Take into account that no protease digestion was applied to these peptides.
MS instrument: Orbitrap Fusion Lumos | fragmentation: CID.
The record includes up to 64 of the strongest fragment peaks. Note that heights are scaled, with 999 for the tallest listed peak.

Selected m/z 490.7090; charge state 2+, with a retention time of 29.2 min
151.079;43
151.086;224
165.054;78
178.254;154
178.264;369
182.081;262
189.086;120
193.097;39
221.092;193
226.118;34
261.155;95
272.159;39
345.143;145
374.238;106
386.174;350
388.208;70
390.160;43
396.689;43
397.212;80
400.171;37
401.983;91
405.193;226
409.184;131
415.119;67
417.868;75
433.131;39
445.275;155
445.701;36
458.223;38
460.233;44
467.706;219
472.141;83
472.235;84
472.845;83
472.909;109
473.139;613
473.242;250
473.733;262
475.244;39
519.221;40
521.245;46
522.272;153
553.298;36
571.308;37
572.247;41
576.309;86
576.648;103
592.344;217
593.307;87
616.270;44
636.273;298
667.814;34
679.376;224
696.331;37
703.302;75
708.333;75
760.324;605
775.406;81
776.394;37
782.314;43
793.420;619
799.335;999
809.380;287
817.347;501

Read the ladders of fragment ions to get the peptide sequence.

Precursor m/z 490.7090 at 2+ works out to 979.403 Da neutral mass.

y series (read from the C-terminus; start 19.018, water plus a proton):
y1 182.081: +163.063 = Y
y2 345.143: +163.062 = Y
y4 616.270: +271.127 = a gap that may be D + R (this step gives no order)
y5 703.302: +87.032 = S
y6 760.324: +57.022 = G
y7 817.347: +57.023 = G
Gap from the last y ion to MH+: 163.06 = Y

b ions read from the N-terminal end; the starting point is a proton (1.007):
b2 221.092: +220.085 = a gap that may be G + Y (this step gives no order)
b? 521.245: +300.153 = an unread stretch
b? 636.273: +115.028 = D
b? 799.335: +163.062 = Y
Difference between MH+ less water and the last b ion: 163.07 = Y

b 521.245 plus y 616.270 differs from the neutral mass plus two protons by 156.10 = R

Spectrum assigned to YGGSRDYY (calc. 979.404 Da).

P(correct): 99%
Labelled peaks: y1 at 182.081 | a2 at 193.097 | b2 at 221.092 | y2 at 345.143 | b7^2+ at 400.171 | b5 at 521.245 | y4 at 616.270 | b6 at 636.273 | y5 at 703.302 | y6 at 760.324 | b7-17 at 782.314 | b7 at 799.335 | y7 at 817.347
Further peaks fit a co-eluting peptide: STNSFALNK [z=2] - b2 at 189.086 | y2 at 261.155 | y3 at 374.238 | b4 at 390.160 | y4 at 445.275 | y5 at 592.344 | y6 at 679.376 | y7 at 793.420